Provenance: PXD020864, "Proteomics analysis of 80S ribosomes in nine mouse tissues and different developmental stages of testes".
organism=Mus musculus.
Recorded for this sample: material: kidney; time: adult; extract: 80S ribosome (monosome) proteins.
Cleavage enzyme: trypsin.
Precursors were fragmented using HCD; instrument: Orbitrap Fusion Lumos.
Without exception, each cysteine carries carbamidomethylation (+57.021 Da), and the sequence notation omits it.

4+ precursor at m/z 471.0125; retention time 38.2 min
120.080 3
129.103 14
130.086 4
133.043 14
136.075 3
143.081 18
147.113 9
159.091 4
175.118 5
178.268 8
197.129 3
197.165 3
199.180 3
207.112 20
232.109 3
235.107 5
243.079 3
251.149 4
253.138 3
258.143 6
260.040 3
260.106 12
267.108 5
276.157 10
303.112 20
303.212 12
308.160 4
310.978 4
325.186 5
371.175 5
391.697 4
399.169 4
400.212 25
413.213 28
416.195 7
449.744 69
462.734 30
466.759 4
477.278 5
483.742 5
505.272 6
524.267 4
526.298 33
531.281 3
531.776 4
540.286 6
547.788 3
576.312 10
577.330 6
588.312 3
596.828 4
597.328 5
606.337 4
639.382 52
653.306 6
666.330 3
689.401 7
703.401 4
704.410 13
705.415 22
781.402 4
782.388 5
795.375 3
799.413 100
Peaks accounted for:
175.12 y(1) +R
303.21 y(2) +K
505.27 y(4) +SD
253.14 y(4)++
576.31 y(5) +A
689.40 y(6) +L
577.33 y(10)++
483.74 b(8)++
540.29 b(9)++ +I
596.83 b(10)++ +I
531.28 b(9)-H2O++
531.78 b(9)-NH3++
588.31 b(10)-NH3++
781.40 b(14)-NH3++
466.76 precursor-NH3++++
159.09 immonium W
597.33 b(10)++ isotope
Likeliest peptide: KINGEWHTIILASDKR
Assignment confidence: fairly high
Modified residues: none
Chemical formula: C84H137N25O24
Precursor error: -3.2 ppm
Bond coverage: 8 of 15
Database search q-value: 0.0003
Neutral mass: 1880.021 Da